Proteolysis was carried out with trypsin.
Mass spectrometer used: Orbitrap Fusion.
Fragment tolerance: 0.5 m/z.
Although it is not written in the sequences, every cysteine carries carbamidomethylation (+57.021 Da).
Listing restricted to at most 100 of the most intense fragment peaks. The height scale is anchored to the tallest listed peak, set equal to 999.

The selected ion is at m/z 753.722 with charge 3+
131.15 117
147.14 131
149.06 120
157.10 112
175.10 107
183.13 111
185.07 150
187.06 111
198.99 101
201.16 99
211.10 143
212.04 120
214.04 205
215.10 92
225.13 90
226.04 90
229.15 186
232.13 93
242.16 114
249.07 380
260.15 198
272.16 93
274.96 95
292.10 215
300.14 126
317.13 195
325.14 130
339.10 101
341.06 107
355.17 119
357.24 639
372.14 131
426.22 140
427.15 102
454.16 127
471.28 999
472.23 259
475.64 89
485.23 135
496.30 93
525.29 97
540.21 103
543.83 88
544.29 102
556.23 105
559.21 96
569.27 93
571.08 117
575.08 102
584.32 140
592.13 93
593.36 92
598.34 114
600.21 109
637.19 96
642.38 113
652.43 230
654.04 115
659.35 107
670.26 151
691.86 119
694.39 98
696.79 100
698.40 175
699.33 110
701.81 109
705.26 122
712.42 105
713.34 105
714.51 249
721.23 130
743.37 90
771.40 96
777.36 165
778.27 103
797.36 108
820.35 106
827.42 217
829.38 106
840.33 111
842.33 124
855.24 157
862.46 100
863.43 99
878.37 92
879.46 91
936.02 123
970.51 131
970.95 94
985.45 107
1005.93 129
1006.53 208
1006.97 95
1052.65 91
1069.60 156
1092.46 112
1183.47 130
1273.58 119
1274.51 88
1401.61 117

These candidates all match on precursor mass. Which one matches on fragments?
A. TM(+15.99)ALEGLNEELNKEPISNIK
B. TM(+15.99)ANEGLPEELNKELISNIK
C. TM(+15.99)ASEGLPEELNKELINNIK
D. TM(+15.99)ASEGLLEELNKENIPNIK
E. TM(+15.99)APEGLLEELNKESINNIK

D, that is, TM(+15.99)ASEGLLEELNKENIPNIK.

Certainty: confident, 99%
Ions assigned:
- 147.14: y1+
- 242.16: y2-H2O+
- 249.07: b2+
- 260.15: y2+
- 292.10: a3+
- 357.24: y3-NH3+
- 471.28: y4+
- 472.23: y4+ isotope
- 584.32: y5+
- 698.40: y6+
- 777.36: y13++
- 827.42: y7+
- 862.46: y15++
- 970.51: y17++
- 1006.53: y18++
- 1069.60: y9+